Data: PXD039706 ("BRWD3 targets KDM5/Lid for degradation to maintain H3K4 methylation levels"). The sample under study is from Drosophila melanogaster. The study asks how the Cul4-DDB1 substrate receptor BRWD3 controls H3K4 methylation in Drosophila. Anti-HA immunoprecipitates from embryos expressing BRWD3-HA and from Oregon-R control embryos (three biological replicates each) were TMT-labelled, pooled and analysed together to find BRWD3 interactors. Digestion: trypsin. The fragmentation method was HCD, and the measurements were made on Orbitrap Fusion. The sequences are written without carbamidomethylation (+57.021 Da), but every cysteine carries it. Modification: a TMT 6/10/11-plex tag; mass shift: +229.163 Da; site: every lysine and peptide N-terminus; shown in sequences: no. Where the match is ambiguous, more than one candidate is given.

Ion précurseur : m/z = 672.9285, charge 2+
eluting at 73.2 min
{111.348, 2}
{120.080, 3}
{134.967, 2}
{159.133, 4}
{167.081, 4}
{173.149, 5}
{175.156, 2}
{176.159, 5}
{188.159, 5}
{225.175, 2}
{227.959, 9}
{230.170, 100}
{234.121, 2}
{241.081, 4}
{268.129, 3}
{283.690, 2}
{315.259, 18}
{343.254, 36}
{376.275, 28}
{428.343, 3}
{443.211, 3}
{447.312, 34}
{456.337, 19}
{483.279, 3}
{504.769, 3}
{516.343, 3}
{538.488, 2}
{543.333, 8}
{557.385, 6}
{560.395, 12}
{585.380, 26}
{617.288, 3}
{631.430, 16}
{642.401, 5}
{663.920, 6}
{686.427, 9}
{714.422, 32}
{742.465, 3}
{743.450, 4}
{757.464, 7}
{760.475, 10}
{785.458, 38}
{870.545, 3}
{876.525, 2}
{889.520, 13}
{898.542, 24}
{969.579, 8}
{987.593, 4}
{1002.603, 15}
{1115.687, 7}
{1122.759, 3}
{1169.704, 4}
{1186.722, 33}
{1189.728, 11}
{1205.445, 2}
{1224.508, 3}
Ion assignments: 376.275 (y1), 447.312 (y2), 560.395 (y3), 631.430 (y4), 760.475 (y5), 889.520 (y6), 1002.603 (y7), 343.254 (b1), 456.337 (b2), 585.380 (b3), 714.422 (b4), 785.458 (b5), 898.542 (b6), 969.579 (b7), 742.465 (y5-H2O), 743.450 (y5-NH3), 315.259 (a1), 428.343 (a2), 557.385 (a3), 686.427 (a4), 757.464 (a5), 870.545 (a6), 663.920 (p-H2O++), 443.211 (int(LEEA)), 230.170 (cleaved tag)
Possible identities: {"LLEEAIAK": 0.85, "LLEEALAK": 0.15}
Modified residues: only the fixed ones | Formula: C56[13C]8H111N11[15N]2O17 | Calculated mass: 1343.8430 Da | Matched intensity: 76% | Cleavages seen: 7 of 7 | Precursor neutral mass: 1343.842 Da | Residues whose order the peaks leave open: none